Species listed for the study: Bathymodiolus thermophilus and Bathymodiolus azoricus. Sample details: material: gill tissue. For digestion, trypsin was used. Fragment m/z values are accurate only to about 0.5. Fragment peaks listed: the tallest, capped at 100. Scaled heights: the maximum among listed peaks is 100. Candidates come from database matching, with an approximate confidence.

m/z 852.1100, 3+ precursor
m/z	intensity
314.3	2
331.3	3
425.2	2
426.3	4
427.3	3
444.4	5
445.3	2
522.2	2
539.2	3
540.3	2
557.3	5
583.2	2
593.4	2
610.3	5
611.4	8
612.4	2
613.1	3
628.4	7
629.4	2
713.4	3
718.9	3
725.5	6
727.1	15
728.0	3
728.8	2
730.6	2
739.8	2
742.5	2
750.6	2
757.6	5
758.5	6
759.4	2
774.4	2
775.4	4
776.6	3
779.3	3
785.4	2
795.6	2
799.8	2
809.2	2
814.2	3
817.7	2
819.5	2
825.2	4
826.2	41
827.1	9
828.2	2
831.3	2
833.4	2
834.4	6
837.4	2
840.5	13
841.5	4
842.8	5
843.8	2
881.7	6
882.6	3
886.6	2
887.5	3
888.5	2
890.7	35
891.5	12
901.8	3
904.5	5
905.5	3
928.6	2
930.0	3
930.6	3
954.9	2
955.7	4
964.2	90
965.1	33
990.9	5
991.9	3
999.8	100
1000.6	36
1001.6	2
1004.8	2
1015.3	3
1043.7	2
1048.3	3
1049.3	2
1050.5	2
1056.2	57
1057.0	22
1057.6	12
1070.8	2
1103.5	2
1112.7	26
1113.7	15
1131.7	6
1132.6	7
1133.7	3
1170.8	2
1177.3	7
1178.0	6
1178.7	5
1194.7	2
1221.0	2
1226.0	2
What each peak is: 725.5 y7+ | 840.5 y8+ +D | 826.2 y15++ | 890.7 y16++ +E | 964.2 y17++ +F | 999.8 y18++ +A | 1056.2 y19++ +L | 1112.7 y20++ +L | 1177.3 y21++ +E | 331.3 b3+ +NSE | 444.4 b4+ +L | 557.3 b5+ +L | 628.4 b6+ +A | 775.4 b7+ +F | 904.5 b8+ +E | 593.4 y5-H2O+ | 426.3 b4-H2O+ | 610.3 b6-H2O+ | 445.3 b4+ 13C | 629.4 b6+ 13C | 841.5 y8+ 13C | 905.5 b8+ 13C
Top hit: NSELLAFEPESIRLDDGGLHTLK
P(correct): 0.99
Modifications: none | Molecular formula: C112H180N30O38 | Residues whose order the peaks leave open: N1-S2, P9-D15, G17-K23